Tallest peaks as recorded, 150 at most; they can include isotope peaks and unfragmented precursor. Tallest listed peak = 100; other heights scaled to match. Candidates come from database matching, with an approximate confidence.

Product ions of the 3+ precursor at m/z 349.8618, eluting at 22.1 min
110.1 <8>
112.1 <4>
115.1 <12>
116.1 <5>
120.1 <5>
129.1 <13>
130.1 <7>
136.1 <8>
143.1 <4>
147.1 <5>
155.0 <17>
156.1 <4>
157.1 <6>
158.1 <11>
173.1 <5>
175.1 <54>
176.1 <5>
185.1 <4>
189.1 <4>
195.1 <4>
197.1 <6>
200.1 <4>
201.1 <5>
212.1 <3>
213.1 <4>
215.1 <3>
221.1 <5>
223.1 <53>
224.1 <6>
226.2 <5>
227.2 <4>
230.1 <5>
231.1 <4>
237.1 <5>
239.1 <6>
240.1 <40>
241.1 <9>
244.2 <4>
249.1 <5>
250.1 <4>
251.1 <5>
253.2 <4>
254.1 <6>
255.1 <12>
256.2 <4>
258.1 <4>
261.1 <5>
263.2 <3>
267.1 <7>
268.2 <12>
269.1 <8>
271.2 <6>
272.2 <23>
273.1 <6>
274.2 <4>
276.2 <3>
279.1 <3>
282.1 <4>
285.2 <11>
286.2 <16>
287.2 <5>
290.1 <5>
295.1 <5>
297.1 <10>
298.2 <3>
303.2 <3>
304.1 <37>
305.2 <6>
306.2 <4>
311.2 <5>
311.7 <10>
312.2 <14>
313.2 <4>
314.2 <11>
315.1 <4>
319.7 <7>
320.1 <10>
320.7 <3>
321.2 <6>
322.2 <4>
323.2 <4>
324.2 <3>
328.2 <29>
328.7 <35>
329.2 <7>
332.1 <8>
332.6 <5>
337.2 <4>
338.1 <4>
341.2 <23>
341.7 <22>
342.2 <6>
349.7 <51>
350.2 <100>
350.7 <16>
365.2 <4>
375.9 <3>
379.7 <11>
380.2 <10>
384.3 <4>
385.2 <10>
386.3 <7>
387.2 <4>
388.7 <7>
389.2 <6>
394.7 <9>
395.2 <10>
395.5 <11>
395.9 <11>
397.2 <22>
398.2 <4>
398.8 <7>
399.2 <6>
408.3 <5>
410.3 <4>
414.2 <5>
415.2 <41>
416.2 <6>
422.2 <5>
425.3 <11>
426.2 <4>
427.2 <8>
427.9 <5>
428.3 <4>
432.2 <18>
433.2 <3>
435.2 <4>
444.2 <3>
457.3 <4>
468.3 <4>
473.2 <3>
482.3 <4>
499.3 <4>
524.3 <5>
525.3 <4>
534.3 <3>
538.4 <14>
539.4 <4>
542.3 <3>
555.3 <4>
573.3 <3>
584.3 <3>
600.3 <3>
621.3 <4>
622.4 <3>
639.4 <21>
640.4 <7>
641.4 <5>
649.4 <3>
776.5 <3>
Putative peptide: AAEHTLLHR
Estimated confidence: 99%
Mods: none
Formula: C45H74N16O13
Calculated mass: 1046.5621 Da
Bonds covered: 7 of 8
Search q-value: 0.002
Source protein: 3'-5' exoribonuclease HELZ2 (HELZ2, Q9BYK8)
Order not shown by the fragments: none
Peak assignments:
y1 +R: 175.1
y2 +H: 312.2
y3 +L: 425.3
y4 +L: 538.4
y5 +T: 639.4
y6 +H: 776.5
y6 2+: 388.7
b2 +AA: 143.1
b3 +E: 272.2
y2-NH3: 295.1
y3-NH3: 408.3
b3-H2O: 254.1
a2: 115.1
a3: 244.2
imm H: 110.1
y3 isotope: 426.2
y4 isotope: 539.4
y5 isotope: 640.4

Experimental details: Origin (species): Homo sapiens. Digested with trypsin. Fragmentation was carried out by HCD, with Orbitrap Fusion Lumos as the instrument. Expect fragment mass errors of up to 0.5 m/z.